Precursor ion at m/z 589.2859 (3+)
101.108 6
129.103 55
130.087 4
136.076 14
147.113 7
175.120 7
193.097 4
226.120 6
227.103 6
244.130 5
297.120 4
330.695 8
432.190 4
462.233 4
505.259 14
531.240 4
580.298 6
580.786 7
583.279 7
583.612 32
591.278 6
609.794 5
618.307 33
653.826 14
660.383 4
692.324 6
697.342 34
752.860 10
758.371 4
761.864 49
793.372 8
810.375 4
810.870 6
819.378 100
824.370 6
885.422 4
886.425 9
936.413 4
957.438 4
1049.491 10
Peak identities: 175.120 (y1); 660.383 (y5); 330.695 (y5 2+); 505.259 (y8 2+); 618.307 (y10 2+); 653.826 (y11 2+); 697.342 (y12 2+); 761.864 (y13 2+); 819.378 (y14 2+); 244.130 (b2); 531.240 (b5); 752.860 (b13 2+); 609.794 (y10-NH3 2+); 810.870 (y14-NH3 2+); 226.120 (b2-H2O); 227.103 (b2-NH3); 101.108 (a1); 583.279 (precursor-H2O 3+); 583.612 (precursor-NH3 3+); 136.076 (immonium Y)
Assignment: KDESAPEAYDRELSR, probability 0.99
PTMs: none
Elemental formula: C73H116N22O29
Calculated mass: 1764.8279 Da
Error: +4.5 ppm
Intensity explained: 69%
Bond coverage: 9 of 14
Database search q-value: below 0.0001
From protein: RNA polymerase sigma-54 factor (rpoN, Q72BK7)
Residues: 68-82
Species: Nitratidesulfovibrio vulgaris
Stretches of unproven order: P6-E7, A8-D10, R11-L13
Likely also present: IKKVEPLYTTEDATR, charge 3, m/z 588.66; its peaks: 462.233 (y4); 591.278 (y5); 692.324 (y6); 793.372 (y7)

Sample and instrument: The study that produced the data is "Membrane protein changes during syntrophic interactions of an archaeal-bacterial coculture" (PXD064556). Species in the dataset: Nitratidesulfovibrio vulgaris str. Hildenborough and Methanococcus maripaludis S2. Recorded for this sample: material: whole cells; medium: CCMA medium, anaerobic, 37 °C; time: stationary phase. enzyme=trypsin. These are HCD spectra acquired on Orbitrap Exploris 480.